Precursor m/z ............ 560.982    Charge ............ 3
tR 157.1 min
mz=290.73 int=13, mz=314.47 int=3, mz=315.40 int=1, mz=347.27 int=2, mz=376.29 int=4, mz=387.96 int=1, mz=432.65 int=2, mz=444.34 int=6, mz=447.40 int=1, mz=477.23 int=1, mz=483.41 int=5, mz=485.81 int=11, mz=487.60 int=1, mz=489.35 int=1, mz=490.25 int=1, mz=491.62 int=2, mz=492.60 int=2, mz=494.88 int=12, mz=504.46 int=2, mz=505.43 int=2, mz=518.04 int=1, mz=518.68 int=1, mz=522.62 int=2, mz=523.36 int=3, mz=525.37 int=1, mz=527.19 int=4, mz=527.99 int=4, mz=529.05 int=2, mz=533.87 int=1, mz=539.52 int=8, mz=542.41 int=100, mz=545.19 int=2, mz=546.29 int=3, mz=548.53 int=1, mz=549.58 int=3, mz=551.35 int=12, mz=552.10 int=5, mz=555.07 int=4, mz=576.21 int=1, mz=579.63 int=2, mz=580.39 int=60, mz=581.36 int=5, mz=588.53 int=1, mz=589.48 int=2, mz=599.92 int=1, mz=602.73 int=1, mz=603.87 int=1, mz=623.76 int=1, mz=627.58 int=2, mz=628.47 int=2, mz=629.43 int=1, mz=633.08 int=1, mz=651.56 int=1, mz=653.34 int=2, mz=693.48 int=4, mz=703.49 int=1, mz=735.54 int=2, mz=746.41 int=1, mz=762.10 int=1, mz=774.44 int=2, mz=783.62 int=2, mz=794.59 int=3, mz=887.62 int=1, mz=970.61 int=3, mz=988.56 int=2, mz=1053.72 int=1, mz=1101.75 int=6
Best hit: [TMT6plex]-DLMANLTLPPGGRP, probability 99%
Molecular formula: C71[13C]4H126N19[15N]O21S
Calculated monoisotopic mass: 1679.9232 Da
Protein's organism: Homo sapiens
Observed mass: 1679.924 Da
Residues the ladder does not order: D1-M3, A4-N5, P10-P14
Peaks accounted for: 290.73 is y6^2, 483.41 is y5, 485.81 is b7-18^2, 494.88 is b7^2, 542.41 is b8-18^2, 551.35 is b8^2, 555.07 is prec-18^3, 580.39 is y6, 581.36 is y6+i, 589.48 is b3, 693.48 is y7, 774.44 is b5, 794.59 is y8, 970.61 is b7-18, 1101.75 is b8

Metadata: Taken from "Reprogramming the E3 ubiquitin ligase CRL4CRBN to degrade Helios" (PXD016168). Organism(s): Homo sapiens. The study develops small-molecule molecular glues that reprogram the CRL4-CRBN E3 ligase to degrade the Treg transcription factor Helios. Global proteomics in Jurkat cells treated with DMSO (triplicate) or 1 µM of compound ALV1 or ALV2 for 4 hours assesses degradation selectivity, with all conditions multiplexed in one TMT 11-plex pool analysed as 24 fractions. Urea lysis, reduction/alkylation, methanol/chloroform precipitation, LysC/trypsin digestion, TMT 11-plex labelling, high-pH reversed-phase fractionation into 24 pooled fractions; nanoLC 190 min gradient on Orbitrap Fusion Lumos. Digestion of the proteins employed trypsin. Recorded with CID fragmentation (instrument: Orbitrap Fusion Lumos). MS2 resolution: low (0.5 m/z tolerance).